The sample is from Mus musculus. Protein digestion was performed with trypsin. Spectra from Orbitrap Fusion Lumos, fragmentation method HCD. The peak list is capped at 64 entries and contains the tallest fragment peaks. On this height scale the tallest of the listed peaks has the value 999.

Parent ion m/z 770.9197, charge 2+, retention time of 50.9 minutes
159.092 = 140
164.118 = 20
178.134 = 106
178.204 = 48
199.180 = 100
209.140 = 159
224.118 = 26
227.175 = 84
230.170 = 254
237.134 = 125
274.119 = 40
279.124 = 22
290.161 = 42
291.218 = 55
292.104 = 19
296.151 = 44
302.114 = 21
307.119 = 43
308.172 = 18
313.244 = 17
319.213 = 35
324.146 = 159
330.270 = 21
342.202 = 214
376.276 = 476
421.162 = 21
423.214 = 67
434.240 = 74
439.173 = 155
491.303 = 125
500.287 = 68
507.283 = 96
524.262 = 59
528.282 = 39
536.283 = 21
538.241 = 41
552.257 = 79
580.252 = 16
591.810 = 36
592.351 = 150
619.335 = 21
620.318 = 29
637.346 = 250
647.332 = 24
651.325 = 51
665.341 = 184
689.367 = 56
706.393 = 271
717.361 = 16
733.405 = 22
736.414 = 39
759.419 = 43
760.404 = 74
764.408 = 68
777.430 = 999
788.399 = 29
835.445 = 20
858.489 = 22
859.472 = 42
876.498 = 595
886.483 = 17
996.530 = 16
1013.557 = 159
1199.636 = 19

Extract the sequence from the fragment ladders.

Since the precursor at m/z 770.9197 has charge 2+, its neutral mass is 1539.825 Da.

y fragments, read from the C-terminus, starting with one water and one proton (19.018):
y1 376.276: +357.258 = K(+229.16)
y2 491.303: +115.027 = D
y3 592.351: +101.048 = T
y4 706.393: +114.042 = N
y5 777.430: +71.037 = A
y6 876.498: +99.068 = V
y7 1013.557: +137.059 = H
y8 1199.636: +186.079 = W
From the last y ion to the whole peptide (MH+): 341.20 = a stretch that the mass alone does not identify

b fragments, read from the N-terminus, starting with one proton (1.007):
b2 227.175: +226.168 = a gap consistent with L/I + L/I
b3 342.202: +115.027 = D
b4 528.282: +186.080 = W
b5 665.341: +137.059 = H
b6 764.408: +99.067 = V
b7 835.445: +71.037 = A

The steps fix [gap 226.168]DWHVANTDK[TMT6plex], where a mass stands for residues that they leave open.

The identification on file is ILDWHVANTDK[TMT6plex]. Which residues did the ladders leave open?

226.168: IL, 226.168 by calculation
The whole peptide comes to 1539.825 Da, against 1539.825 measured.

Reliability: very strong
Fragment ions:
159.092,immonium W
199.180,a(2)
209.140,int HV-CO
227.175,b(2)
230.170,whole tag
237.134,int HV
274.119,int DW-CO
296.151,int WH-CO
302.114,int DW
308.172,int HVA
324.146,int WH
342.202,b(3)
376.276,y(1)
423.214,int WHV
439.173,int DWH
491.303,y(2)
500.287,a(4)
507.283,y(7)++
528.282,b(4)
538.241,int DWHV
552.257,int LDWH
591.810,y(8)-NH3++
592.351,y(3)
637.346,a(5)
647.332,b(5)-H2O
665.341,b(5)
689.367,y(4)-NH3
706.393,y(4)
736.414,a(6)
759.419,y(5)-H2O
760.404,y(5)-NH3
764.408,b(6)
777.430,y(5)
835.445,b(7)
858.489,y(6)-H2O
859.472,y(6)-NH3
876.498,y(6)
996.530,y(7)-NH3
1013.557,y(7)
1199.636,y(8)